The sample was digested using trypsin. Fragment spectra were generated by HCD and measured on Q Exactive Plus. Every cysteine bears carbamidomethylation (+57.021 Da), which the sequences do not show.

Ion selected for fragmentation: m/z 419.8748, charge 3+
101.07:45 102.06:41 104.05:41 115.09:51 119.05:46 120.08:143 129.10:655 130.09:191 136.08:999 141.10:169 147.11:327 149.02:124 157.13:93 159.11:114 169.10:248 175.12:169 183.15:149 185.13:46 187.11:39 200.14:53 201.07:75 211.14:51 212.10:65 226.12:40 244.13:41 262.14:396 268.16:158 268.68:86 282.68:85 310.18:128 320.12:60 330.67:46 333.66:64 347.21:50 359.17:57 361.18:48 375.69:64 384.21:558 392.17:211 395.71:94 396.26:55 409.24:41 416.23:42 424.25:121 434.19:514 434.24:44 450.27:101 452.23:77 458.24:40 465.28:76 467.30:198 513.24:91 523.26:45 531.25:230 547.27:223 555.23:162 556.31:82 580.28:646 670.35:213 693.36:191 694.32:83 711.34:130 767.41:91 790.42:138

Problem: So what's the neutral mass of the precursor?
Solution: 1256.603 Da, the result of (m/z minus 1.00728) times 3.

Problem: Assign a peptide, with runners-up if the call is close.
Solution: KAFSNYLGDDK
Confidence in the match: 0.99

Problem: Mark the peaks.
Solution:
147.11: y1
262.14: y2
434.19: y4
547.27: y5
200.14: b2
347.21: b3
434.24: b4
711.34: b6
129.10: y1-H2O
130.09: y1-NH3
244.13: y2-H2O
416.23: b4-H2O
531.25: b5-NH3
694.32: b6-NH3
120.08: imm F
136.08: imm Y
Likely interfering peptide: AKPAVPLGANYR, 3+, precursor 419.58. Ions: y1 175.12, y3 452.23, b5 467.30, y4 523.26, y5 580.28, y6 693.36, y7 790.42